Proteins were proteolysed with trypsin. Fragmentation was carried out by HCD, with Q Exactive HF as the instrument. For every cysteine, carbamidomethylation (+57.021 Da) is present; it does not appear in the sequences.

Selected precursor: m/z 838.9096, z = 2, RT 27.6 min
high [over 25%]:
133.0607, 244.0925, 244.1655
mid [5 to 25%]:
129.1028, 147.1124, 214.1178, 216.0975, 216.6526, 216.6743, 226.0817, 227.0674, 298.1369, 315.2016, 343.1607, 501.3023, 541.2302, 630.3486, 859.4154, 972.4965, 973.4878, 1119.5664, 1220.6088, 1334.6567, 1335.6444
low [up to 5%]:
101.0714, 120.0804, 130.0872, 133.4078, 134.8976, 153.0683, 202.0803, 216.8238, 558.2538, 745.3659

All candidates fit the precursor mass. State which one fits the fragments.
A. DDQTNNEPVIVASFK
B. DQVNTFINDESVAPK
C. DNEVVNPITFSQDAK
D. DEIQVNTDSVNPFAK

Select B (DQVNTFINDESVAPK). Count the b and y ions that match: 1 for A, 14 for B, 1 for C and 1 for D.

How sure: 0.99
Marked peaks: immonium Q 101.07, immonium F 120.08, y1-H2O 129.10, y1-NH3 130.09, y1 147.11, internal VN 214.12, a2 216.10, b2-H2O 226.08, b2-NH3 227.07, b2 244.09, y2 244.17, y3 315.20, b3 343.16, y5 501.30, b5-NH3 541.23, b5 558.25, y6 630.35, y7 745.37, y8 859.42, y9 972.50, y10 1119.57, y11 1220.61, y12 1334.66